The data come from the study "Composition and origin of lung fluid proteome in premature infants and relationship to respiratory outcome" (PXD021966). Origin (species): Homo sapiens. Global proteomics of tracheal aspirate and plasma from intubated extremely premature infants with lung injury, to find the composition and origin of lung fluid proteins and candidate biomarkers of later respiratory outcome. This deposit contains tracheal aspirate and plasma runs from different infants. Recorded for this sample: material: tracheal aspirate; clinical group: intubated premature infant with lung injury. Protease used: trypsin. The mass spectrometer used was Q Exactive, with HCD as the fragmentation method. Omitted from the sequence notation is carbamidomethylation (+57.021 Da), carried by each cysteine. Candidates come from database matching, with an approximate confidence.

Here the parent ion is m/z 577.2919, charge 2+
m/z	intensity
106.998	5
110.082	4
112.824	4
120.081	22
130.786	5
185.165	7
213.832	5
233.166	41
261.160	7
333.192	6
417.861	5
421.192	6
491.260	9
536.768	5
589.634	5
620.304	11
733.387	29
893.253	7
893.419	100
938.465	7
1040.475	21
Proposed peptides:
1. LFCLESAWK, 99%
Mods: only the fixed ones; Formula: C54H80N12O14S; Calculated mass: 1152.5638 Da; Intensity explained: 74%; Bonds covered: 5 of 8; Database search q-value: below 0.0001; Observed mass: 1152.569 Da; Specificity: one end was not made by the enzyme
Matched peaks: imm. F at 120.081, a2 at 233.166, b2 at 261.160, y2 at 333.192, b3 at 421.192, y4 at 491.260, y5 at 620.304, y6 at 733.387, y7 at 893.419